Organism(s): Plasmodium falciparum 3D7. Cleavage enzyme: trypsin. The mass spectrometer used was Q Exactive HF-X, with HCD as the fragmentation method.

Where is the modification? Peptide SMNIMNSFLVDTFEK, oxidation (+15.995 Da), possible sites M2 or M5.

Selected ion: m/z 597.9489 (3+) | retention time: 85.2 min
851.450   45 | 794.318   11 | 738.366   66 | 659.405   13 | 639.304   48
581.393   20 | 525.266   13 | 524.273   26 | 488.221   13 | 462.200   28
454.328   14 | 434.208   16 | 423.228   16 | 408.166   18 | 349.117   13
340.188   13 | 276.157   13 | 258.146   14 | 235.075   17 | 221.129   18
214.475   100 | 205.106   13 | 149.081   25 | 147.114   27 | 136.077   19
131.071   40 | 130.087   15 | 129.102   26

Localized to M2: SM(+15.99)NIMNSFLVDTFEK. Judged by b2 at 235.075, b3 at 349.117 and b4 at 462.200, the fit is to M2 and not to M5.

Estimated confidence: 99%
Labelled peaks: y1 (147.114), y2 (276.157), y3 (423.228), y4 (524.273), y5 (639.304), y6 (738.366), y7 (851.450), b2 (235.075), b3 (349.117), b4 (462.200), b7 (794.318), y1-H2O (129.102), y1-NH3 (130.087), y2-H2O (258.146), a4 (434.208)